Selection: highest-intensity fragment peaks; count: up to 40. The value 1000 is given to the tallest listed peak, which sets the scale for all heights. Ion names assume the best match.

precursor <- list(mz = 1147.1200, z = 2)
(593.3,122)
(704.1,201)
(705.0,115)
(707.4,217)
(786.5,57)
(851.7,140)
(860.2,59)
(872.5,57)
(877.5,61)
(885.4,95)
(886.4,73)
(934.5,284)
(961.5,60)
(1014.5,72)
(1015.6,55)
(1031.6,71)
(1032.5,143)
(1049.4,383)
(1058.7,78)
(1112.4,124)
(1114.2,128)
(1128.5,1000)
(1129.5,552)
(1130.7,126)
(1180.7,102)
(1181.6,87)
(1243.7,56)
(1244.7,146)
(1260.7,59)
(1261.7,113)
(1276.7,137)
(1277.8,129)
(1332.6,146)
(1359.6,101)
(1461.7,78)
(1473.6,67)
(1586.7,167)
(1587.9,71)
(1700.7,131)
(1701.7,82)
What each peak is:
  593.3 y(5)
  707.4 y(6)
  860.2 y(8)-NH3
  877.5 y(8)
  934.5 y(9)
  961.5 b(8)
  1014.5 b(9)-H2O
  1015.6 b(9)-H2O isotope
  1031.6 y(10)-H2O
  1032.5 b(9)
  1049.4 y(10)
  1243.7 y(12)-H2O
  1244.7 b(11)
  1261.7 y(12)
  1332.6 y(13)
  1359.6 b(12)
  1461.7 y(14)
  1473.6 b(14)
  1586.7 b(15)
  1587.9 b(15) isotope
  1700.7 b(16)
  1701.7 b(16) isotope
Match: LLLEVTYEAIVDGGINPDSLR[Label:13C(6)]
Posterior probability: 90%
Other possibilities: n/a
Modifications: a heavy SILAC label on R21
Chemical formula: C96[13C]6H167N25O34
Calculated mass: 2292.2309 Da
Precursor error: -2.4 ppm
Intensity explained: 45%
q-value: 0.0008
Protein match: Fatty acid synthase (FASN, P49327)

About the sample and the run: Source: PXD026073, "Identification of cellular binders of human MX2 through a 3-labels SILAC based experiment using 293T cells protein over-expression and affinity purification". Sample species: Homo sapiens. SILAC-labelled 293T cells transfected with tagged constructs; streptavidin affinity purification; pooled samples on SDS-PAGE, in-gel trypsin digestion; nanoLC C18 reversed phase, Orbitrap Velos Pro, data-dependent Top20 CID. The proteins had been digested by trypsin. Spectrometer: LTQ Orbitrap Velos. Fragment tolerance: 0.5 m/z.